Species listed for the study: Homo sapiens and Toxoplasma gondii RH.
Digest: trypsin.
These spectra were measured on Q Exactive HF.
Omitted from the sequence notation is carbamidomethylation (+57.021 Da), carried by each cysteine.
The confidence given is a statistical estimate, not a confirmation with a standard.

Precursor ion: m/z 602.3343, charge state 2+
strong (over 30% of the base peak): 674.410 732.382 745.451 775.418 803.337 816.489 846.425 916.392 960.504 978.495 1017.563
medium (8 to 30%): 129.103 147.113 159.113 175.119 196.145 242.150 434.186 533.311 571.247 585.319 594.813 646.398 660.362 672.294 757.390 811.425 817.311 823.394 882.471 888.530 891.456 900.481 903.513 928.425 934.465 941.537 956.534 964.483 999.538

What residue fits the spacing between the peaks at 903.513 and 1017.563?
The residue mass of asparagine (N) is 114.043, which matches the gap of 114.050.

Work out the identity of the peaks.
1017.563 y(10)+, 745.451 y(7)+, 816.489 y(8)+, 674.410 y(6)+, 903.513 y(9)+, 999.538 y(10)-H2O+, 159.113 a(2)+, 129.103 y(1)-H2O+, 147.113 y(1)+

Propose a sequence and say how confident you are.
{"SVNSAAATLLEK": "99%"}